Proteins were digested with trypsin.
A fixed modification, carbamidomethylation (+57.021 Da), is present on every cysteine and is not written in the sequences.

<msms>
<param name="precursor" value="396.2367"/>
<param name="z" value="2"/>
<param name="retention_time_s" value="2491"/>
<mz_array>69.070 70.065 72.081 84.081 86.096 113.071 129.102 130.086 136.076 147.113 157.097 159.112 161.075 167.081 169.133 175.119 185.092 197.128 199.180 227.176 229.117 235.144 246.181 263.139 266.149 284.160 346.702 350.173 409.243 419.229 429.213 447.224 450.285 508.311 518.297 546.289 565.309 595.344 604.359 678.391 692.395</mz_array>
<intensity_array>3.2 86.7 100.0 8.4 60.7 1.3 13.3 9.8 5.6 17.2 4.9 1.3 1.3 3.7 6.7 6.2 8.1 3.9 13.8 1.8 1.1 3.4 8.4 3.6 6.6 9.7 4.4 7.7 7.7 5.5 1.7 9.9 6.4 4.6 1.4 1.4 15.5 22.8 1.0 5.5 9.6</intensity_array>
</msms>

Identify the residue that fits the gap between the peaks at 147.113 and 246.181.
gap=99.068; residue=valine (V); residue mass=99.068

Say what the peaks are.
147.113 y1 +K; 246.181 y2 +V; 409.243 y3 +Y; 508.311 y4 +V; 595.344 y5 +S; 692.395 y6 +P; 346.702 y6²⁺; 197.128 b2 +VP; 284.160 b3 +S; 546.289 b5 +VY; 129.102 y1-H2O; 130.086 y1-NH3; 266.149 b3-H2O; 169.133 a2; 518.297 a5; 157.097 internal-PS-CO; 167.081 internal-PS-H2O; 185.092 internal-PS; 235.144 internal-VY-CO; 263.139 internal-VY; 350.173 internal-SVY; 447.224 internal-PSVY; 70.065 imm(P); 72.081 imm(V); 84.081 imm(K-NH3); 136.076 imm(Y)

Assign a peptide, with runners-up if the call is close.
  VPSVYVK, high, 99%